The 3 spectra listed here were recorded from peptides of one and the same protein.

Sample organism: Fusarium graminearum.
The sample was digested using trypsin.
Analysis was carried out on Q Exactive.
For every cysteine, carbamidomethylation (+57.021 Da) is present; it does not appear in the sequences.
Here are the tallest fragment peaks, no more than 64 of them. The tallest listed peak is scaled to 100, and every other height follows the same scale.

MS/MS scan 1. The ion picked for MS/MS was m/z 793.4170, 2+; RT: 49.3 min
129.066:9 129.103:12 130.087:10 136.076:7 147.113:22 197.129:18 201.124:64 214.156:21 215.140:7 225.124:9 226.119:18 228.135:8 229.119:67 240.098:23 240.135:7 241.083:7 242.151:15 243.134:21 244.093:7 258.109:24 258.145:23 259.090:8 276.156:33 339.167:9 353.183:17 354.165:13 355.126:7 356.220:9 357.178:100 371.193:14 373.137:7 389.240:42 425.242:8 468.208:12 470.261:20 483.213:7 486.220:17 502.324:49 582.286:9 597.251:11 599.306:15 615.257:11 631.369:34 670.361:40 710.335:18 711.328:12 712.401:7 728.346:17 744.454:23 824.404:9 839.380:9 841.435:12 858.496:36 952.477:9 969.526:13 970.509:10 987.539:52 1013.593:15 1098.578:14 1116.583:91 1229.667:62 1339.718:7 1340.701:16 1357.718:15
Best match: VEQLEENLELLEK, probability 99%
Peaks accounted for:
129.066 9 ?
129.103 12 y(1)-H2O
130.087 10 y(1)-NH3
136.076 7 ?
147.113 22 y(1)
197.129 18 ?
201.124 64 a(2)
214.156 21 internal QL-CO
215.140 7 internal LE-CO
225.124 9 internal LE-H2O
226.119 18 ?
228.135 8 internal NL
229.119 67 b(2)
240.098 23 internal EQ-H2O
240.135 7 ?
241.083 7 ?
242.151 15 internal QL
243.134 21 internal LE
244.093 7 internal EN
258.109 24 internal EQ
258.145 23 y(2)-H2O
259.090 8 ?
276.156 33 y(2)
339.167 9 b(3)-H2O
353.183 17 internal EQL-H2O
354.165 13 ?
355.126 7 internal EEN-H2O
356.220 9 internal LEL
357.178 100 b(3)
371.193 14 internal EQL
373.137 7 internal EEN
389.240 42 y(3)
425.242 8 ?
468.208 12 ?
470.261 20 b(4)
483.213 7 ?
486.220 17 internal LEEN
502.324 49 y(4)
582.286 9 ?
597.251 11 ?
599.306 15 b(5)
615.257 11 ?
631.369 34 y(5)
670.361 40 y(11)-H2O++
710.335 18 b(6)-H2O
711.328 12 b(6)-NH3
712.401 7 ?
728.346 17 b(6)
744.454 23 y(6)
824.404 9 ?
839.380 9 ?
841.435 12 ?
858.496 36 y(7)
952.477 9 ?
969.526 13 y(8)-H2O
970.509 10 y(8)-NH3
987.539 52 y(8)
1013.593 15 ?
1098.578 14 y(9)-H2O
1116.583 91 y(9)
1229.667 62 y(10)
1339.718 7 y(11)-H2O
1340.701 16 y(11)-NH3
1357.718 15 y(11)

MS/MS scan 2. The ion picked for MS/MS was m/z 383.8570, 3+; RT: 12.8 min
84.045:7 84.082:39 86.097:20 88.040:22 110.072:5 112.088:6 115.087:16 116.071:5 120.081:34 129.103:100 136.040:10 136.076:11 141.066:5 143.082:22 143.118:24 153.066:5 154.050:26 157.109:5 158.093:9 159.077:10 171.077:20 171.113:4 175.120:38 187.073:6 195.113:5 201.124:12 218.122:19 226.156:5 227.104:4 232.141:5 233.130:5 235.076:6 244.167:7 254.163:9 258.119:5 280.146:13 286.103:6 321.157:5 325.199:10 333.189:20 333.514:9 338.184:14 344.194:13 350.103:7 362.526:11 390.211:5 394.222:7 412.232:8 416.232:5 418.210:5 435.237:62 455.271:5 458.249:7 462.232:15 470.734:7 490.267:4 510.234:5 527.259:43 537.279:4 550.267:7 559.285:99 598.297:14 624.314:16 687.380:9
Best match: SM(+15.99)DIKPETGR, probability 99%
Peaks accounted for:
84.045 7 imm(E-H2O)
84.082 39 imm(K-NH3)
86.097 20 imm(L/I)
88.040 22 imm(D)
110.072 5 ?
112.088 6 imm(R-NH3)
115.087 16 ?
116.071 5 ?
120.081 34 ?
129.103 100 ?
136.040 10 ?
136.076 11 ?
141.066 5 ?
143.082 22 ?
143.118 24 ?
153.066 5 ?
154.050 26 ?
157.109 5 y(1)-H2O
158.093 9 y(1)-NH3
159.077 10 ?
171.077 20 b(2)-CH4SO
171.113 4 ?
175.120 38 y(1)
187.073 6 ?
195.113 5 ?
201.124 12 ?
218.122 19 ?
226.156 5 ?
227.104 4 ?
232.141 5 y(2)
233.130 5 ?
235.076 6 b(2)
244.167 7 ?
254.163 9 ?
258.119 5 ?
280.146 13 y(5)++
286.103 6 b(3)-CH4SO
321.157 5 ?
325.199 10 ?
333.189 20 y(3)
333.514 9 ?
338.184 14 ?
344.194 13 y(6)++
350.103 7 b(3)
362.526 11 precursor-CH4SO+++
390.211 5 ?
394.222 7 ?
412.232 8 ?
416.232 5 ?
418.210 5 ?
435.237 62 ?
455.271 5 ?
458.249 7 y(8)++
462.232 15 y(4)
470.734 7 ?
490.267 4 ?
510.234 5 ?
527.259 43 ?
537.279 4 ?
550.267 7 ?
559.285 99 y(5)
598.297 14 ?
624.314 16 ?
687.380 9 y(6)

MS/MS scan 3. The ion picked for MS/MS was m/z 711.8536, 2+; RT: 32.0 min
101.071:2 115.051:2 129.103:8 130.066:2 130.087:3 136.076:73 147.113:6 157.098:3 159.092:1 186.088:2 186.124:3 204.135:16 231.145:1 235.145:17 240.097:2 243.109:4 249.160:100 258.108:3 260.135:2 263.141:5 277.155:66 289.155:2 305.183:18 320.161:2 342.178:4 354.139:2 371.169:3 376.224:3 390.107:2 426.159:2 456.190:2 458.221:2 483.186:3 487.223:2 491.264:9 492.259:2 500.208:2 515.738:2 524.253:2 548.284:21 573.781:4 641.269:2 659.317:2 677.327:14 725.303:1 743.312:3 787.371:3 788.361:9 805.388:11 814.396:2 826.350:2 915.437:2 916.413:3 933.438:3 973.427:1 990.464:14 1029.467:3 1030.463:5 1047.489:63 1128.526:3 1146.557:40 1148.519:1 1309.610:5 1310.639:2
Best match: IYVGGQQEGWTGK, probability 99%
Peaks accounted for:
101.071 2 imm(Q)
115.051 2 internal GG
129.103 8 y(1)-H2O
130.066 2 ?
130.087 3 y(1)-NH3
136.076 73 imm(Y)
147.113 6 y(1)
157.098 3 internal VG
159.092 1 imm(W)
186.088 2 internal GQ
186.124 3 y(2)-H2O
204.135 16 y(2)
231.145 1 ?
235.145 17 internal YV-CO
240.097 2 internal QE-H2O
243.109 4 internal GGQ
249.160 100 a(2)
258.108 3 internal QE
260.135 2 ?
263.141 5 internal YV
277.155 66 b(2)
289.155 2 ?
305.183 18 y(3)
320.161 2 internal YVG
342.178 4 internal VGGQ
354.139 2 ?
371.169 3 internal GGQQ
376.224 3 b(3)
390.107 2 ?
426.159 2 ?
456.190 2 ?
458.221 2 y(8)-H2O++
483.186 3 ?
487.223 2 y(9)-NH3++
491.264 9 y(4)
492.259 2 ?
500.208 2 ?
515.738 2 y(10)-NH3++
524.253 2 y(10)++
548.284 21 y(5)
573.781 4 y(11)++
641.269 2 ?
659.317 2 y(6)-H2O
677.327 14 y(6)
725.303 1 ?
743.312 3 ?
787.371 3 y(7)-H2O
788.361 9 y(7)-NH3
805.388 11 y(7)
814.396 2 ?
826.350 2 ?
915.437 2 ?
916.413 3 y(8)-NH3
933.438 3 y(8)
973.427 1 ?
990.464 14 y(9)
1029.467 3 ?
1030.463 5 y(10)-NH3
1047.489 63 y(10)
1128.526 3 ?
1146.557 40 y(11)
1148.519 1 ?
1309.610 5 y(12)
1310.639 2 ?

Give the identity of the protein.
NADP-dependent oxidoreductase domain-containing protein (FUG_LOCUS35082, A0A2H3FKB5, Gibberella zeae).

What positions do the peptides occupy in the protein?
IYVGGQQEGWTGK (57-69), SMDIKPETGR (218-227), VEQLEENLELLEK (295-307).

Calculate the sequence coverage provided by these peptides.
36 of 353 residues (10%).